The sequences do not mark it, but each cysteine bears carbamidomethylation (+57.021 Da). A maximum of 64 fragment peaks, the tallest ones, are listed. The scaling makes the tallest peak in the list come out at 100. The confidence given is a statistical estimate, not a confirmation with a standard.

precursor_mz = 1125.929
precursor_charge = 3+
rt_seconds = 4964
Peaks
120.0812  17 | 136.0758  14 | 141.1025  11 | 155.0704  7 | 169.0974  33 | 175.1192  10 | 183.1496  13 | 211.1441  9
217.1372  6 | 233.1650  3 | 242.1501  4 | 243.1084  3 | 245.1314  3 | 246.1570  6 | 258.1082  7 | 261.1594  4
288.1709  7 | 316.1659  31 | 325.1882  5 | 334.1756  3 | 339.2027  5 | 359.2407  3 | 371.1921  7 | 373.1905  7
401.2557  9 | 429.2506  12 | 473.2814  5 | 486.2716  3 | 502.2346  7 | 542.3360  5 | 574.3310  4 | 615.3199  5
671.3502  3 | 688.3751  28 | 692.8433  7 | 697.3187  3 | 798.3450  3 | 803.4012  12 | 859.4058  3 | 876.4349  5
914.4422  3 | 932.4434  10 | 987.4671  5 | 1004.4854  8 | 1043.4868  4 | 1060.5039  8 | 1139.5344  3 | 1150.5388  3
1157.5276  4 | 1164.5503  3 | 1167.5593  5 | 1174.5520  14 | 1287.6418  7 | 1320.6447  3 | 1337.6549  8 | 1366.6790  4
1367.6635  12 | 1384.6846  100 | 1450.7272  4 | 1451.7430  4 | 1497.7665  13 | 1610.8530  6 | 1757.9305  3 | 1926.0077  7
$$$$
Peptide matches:
  MLQELNFGAYLGLPAFLLPLNQEDNTNLAR: near certain
Modified residues: none
Elemental formula: C153H239N39O45S
Bond coverage: 24 of 29
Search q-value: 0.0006
Protein match: Protein arginine N-methyltransferase 5 (PRMT5, O14744)
Species: Homo sapiens
Peptide ends: one end was not made by the enzyme
Fragment assignments:
120.0812 → immonium F
136.0758 → immonium Y
141.1025 → int PA-CO
169.0974 → int PA
175.1192 → y1
183.1496 → int LP-CO
211.1441 → int LP
217.1372 → a2
233.1650 → int FL-CO
242.1501 → int LQ
243.1084 → int NQ
245.1314 → b2
246.1570 → y2
258.1082 → int QE
261.1594 → int FL
316.1659 → int PAF
325.1882 → int PLN
334.1756 → int YLG
339.2027 → int GLPA
359.2407 → y3
371.1921 → int LQE
373.1905 → b3
429.2506 → int LPAF
473.2814 → y4
502.2346 → b4
542.3360 → int PAFLL
574.3310 → y5
615.3199 → b5
671.3502 → y6-NH3
688.3751 → y6
692.8433 → y12++
697.3187 → int PLNQED
803.4012 → y7
859.4058 → b7-NH3
876.4349 → b7
914.4422 → y8-H2O
932.4434 → y8
987.4671 → b9-NH3
1004.4854 → b9
1043.4868 → y9-NH3
1060.5039 → y9
1150.5388 → b10-NH3
1157.5276 → y10-NH3
1167.5593 → b10
1174.5520 → y10
1287.6418 → y11
1320.6447 → b12-NH3
1337.6549 → b12
1366.6790 → y12-H2O
1367.6635 → y12-NH3
1384.6846 → y12
1450.7272 → b13
1451.7430 → b13 13C
1497.7665 → y13
1610.8530 → y14
1757.9305 → y15
1926.0077 → y17

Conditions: Organism: Homo sapiens. Conditions of this sample: strain: MDA-MB-468; material: cell lysate; extract: anti-Flag immunopurification, on-bead digest. For digestion, trypsin was used. For these measurements the instrument was Q Exactive Plus and fragmentation was done by HCD.